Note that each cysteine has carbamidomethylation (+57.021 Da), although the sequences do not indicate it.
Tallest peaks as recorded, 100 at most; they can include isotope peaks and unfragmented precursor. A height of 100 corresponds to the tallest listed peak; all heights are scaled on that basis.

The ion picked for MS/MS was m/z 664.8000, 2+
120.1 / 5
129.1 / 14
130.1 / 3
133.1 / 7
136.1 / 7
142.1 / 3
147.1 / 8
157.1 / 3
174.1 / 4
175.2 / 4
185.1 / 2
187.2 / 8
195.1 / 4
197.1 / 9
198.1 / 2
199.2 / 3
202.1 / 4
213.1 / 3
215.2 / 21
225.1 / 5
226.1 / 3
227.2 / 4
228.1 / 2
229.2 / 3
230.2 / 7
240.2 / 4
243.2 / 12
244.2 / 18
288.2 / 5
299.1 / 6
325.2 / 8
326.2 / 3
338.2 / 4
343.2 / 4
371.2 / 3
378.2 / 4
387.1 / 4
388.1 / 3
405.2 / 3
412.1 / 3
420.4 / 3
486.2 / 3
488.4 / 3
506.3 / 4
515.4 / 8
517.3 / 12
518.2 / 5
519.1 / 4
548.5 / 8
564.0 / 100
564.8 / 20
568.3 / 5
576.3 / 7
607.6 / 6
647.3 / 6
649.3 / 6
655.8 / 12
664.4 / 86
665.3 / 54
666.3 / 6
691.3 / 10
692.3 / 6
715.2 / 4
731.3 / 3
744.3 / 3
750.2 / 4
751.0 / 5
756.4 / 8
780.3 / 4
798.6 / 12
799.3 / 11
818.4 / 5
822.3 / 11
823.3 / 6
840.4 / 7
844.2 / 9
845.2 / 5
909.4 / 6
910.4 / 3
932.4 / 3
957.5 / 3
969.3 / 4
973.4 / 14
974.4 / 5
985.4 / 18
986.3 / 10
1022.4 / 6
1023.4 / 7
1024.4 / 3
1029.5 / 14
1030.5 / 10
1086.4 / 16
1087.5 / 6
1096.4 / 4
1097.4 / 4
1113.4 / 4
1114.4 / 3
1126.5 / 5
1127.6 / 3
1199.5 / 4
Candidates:
  ELLEEM(ox)YEEK (probable, 90%)
Elemental formula: C57H89N11O23S
Calculated monoisotopic mass: 1327.5853 Da
Mass error: +0.1 ppm
Intensity explained: 19%
Bonds covered: 8 of 9
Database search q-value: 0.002
Protein match: Kinesin-like protein KIF20A (KIF20A, O95235)
Taxon: Homo sapiens
Residues whose order the peaks leave open: none
Peak identities: [(129.1, "y1-H2O"), (136.1, "immonium Y"), (147.1, "y1"), (215.2, "a2"), (225.1, "b2-H2O"), (243.2, "b2"), (338.2, "b3-H2O"), (387.1, "y3-H2O"), (405.2, "y3"), (568.3, "y4"), (655.8, "parent-H2O 2+"), (715.2, "y5"), (844.2, "y6"), (845.2, "y6 isotope"), (973.4, "y7"), (974.4, "y7 isotope"), (1086.4, "y8"), (1087.5, "y8 isotope"), (1199.5, "y9")]

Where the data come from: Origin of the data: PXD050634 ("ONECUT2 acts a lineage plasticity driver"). Sample organism: Homo sapiens. Conditions of this sample: treatment: Myc-Trap pull-down (bait ONECUT2-myc); extract: Myc-Trap immunoprecipitate, in-gel tryptic digest. Cleavage enzyme: trypsin. Instrument used: Orbitrap Fusion Lumos. Fragments were measured at unit resolution, so match them within 0.5 m/z.